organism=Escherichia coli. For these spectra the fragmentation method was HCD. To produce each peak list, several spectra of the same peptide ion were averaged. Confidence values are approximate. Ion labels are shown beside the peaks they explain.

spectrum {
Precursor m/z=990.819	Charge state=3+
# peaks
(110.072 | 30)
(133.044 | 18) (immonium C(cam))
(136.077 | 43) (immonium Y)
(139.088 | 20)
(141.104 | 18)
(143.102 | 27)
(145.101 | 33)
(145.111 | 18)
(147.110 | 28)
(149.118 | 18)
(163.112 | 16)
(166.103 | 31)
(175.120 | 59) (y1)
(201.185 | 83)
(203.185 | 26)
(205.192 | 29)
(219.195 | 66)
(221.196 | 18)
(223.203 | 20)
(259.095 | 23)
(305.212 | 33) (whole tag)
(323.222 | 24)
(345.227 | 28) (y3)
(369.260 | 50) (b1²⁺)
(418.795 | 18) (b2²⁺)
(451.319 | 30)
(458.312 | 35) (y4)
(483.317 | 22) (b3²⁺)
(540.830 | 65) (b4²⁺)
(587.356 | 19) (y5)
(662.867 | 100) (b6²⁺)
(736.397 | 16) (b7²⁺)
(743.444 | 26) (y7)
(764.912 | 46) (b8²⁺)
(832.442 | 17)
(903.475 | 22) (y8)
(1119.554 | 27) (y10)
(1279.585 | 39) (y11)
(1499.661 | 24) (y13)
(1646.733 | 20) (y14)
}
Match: (itraq8)-K(itraq8)VEDEDFGYC(cam)ESC(cam)GVEIGIR
Match confidence: confident
Alternative assignments: nothing close
Modified residues: an iTRAQ 8-plex tag on the N-terminus, an iTRAQ 8-plex tag on K1, carbamidomethylation on C10 and carbamidomethylation on C13
Formula: C113[13C]14H200N32[15N]2O43S2
Calculated monoisotopic mass: 2969.4360 Da
Matched intensity: 55%
Bond coverage: 15 of 19
Source protein: RNA polymerase-binding transcription factor DksA (dksA, P0ABS1)
Protein positions: 105-124
Stretches of unproven order: E5-D6, E11-S12, G14-V15, G18-I19